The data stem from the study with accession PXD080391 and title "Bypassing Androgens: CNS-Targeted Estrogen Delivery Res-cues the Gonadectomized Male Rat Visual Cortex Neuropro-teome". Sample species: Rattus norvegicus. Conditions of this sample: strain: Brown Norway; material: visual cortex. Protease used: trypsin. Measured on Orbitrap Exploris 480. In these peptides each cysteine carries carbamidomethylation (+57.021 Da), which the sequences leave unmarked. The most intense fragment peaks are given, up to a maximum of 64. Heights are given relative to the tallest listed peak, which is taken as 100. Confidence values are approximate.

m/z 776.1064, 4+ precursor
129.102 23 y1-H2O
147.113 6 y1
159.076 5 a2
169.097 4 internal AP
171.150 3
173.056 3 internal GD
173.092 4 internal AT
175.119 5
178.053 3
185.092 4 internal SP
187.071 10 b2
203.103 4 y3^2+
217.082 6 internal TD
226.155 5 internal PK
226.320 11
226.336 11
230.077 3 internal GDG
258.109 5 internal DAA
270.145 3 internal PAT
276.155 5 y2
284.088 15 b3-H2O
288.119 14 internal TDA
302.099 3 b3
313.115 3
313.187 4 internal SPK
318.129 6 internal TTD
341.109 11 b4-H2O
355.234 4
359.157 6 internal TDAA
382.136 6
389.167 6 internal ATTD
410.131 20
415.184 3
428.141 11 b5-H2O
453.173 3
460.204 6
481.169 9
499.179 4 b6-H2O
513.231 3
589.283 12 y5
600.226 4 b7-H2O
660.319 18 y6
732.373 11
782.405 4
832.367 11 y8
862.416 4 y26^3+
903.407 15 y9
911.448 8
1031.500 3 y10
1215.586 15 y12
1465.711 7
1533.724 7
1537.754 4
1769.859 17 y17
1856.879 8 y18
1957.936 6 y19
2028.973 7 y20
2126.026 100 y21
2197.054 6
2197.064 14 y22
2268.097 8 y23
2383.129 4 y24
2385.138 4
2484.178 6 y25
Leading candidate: EGDGSATTDAAPATSPKAEEPSKAGDAPSEEK (confident, 99%)
Elemental formula: C126H201N35O56
Cleavages seen: 21 of 31
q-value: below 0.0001
Source protein: Neuromodulin (Gap43, P07936)
Position in protein: 82-113
Species: Rattus norvegicus